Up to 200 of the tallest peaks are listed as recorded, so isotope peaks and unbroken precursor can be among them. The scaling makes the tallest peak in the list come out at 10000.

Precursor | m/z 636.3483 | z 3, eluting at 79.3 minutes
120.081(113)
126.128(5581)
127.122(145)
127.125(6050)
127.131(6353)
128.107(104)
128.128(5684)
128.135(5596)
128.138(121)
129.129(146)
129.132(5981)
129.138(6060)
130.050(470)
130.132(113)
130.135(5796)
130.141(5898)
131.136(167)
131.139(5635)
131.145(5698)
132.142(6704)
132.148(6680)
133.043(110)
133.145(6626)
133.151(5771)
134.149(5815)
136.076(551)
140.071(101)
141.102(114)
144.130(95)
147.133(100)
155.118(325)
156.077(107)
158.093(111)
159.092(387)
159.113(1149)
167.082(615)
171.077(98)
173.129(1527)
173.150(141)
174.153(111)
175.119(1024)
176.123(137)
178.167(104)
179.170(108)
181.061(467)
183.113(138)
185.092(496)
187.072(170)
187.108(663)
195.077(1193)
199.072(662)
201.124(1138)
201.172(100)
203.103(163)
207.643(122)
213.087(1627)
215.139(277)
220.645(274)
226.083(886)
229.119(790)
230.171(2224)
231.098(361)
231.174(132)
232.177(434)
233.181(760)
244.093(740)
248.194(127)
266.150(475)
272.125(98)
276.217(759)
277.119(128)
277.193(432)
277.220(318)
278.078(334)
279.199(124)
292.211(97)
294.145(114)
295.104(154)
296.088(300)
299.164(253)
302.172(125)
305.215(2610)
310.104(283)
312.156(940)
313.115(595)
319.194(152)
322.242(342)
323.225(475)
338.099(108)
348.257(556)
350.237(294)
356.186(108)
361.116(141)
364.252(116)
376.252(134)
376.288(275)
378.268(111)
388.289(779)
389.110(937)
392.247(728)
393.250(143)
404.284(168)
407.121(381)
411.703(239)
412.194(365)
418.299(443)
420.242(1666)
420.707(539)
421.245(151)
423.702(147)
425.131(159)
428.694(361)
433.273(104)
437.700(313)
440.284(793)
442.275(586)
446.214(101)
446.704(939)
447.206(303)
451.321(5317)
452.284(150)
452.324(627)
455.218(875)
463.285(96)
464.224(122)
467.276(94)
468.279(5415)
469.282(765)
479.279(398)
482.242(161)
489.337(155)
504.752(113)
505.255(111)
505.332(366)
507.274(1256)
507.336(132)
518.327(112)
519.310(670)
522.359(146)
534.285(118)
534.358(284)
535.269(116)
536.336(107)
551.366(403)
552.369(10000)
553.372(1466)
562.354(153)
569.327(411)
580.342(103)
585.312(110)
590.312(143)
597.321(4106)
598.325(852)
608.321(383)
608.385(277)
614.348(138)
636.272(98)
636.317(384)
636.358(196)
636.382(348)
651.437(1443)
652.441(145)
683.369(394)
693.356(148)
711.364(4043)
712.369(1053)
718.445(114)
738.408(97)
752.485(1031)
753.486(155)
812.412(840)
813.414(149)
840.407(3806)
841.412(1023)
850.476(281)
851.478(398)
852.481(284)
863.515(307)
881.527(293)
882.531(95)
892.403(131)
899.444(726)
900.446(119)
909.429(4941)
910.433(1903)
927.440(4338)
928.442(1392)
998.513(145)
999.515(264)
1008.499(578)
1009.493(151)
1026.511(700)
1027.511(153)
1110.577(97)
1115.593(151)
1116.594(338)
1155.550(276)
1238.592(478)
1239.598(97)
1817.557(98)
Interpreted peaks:
mz,ion
126.128,reporter
127.122,reporter
127.125,reporter
127.131,reporter
128.128,reporter
128.135,reporter
128.138,reporter
129.129,reporter
129.132,reporter
129.138,reporter
130.132,reporter
130.135,reporter
130.141,reporter
131.136,reporter
131.139,reporter
131.145,reporter
132.142,reporter
132.148,reporter
133.145,reporter
133.151,reporter
134.149,reporter
136.076,imm Y
159.113,int(SV-CO)
173.129,int(TV-CO)
183.113,int(TV-H2O)
187.108,int(SV)
201.124,int(TV)
203.103,int(ET-CO)
213.087,int(ET-H2O)
226.083,int(EN-H2O)
229.119,int(VE)
231.098,int(ET)
244.093,int(EN)
302.172,int(TVT)
305.215,intact tag
440.284,a1
451.321,y1
452.324,y1 isotope
468.279,b1
469.282,b1 isotope
534.358,y2-H2O
552.369,y2
553.372,y2 isotope
569.327,a2
597.321,b2
598.325,b2 isotope
651.437,y3
652.441,y3 isotope
683.369,a3
693.356,b3-H2O
711.364,b3
712.369,b3 isotope
752.485,y4
753.486,y4 isotope
812.412,a4
813.414,a4 isotope
840.407,b4
841.412,b4 isotope
863.515,y5-H2O
881.527,y5
882.531,y5 isotope
899.444,a5
900.446,a5 isotope
909.429,b5-H2O
910.433,b5-H2O isotope
927.440,b5
928.442,b5 isotope
998.513,a6
1008.499,b6-H2O
1026.511,b6
1027.511,b6 isotope
1155.550,b7
1238.592,b8-H2O
1239.598,b8-H2O isotope
Possible identities:
  (+304.21)-YENESVETVTK(+304.21) - confident
Molecular formula: C71[13C]14H137N15[15N]4O29 | Error: +2.6 ppm | Cleavages seen: 10 of 10 | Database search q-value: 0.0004 | Protein: RCG34143 (Krt222, A6HIX3) | Protein's organism: Rattus norvegicus | Order not shown by the fragments: none

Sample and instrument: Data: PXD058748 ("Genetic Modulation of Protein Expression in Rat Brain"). The analysed material came from Rattus norvegicus. Sample details: material: whole brain. Protease: trypsin. MS/MS on Orbitrap Fusion, fragmentation by HCD.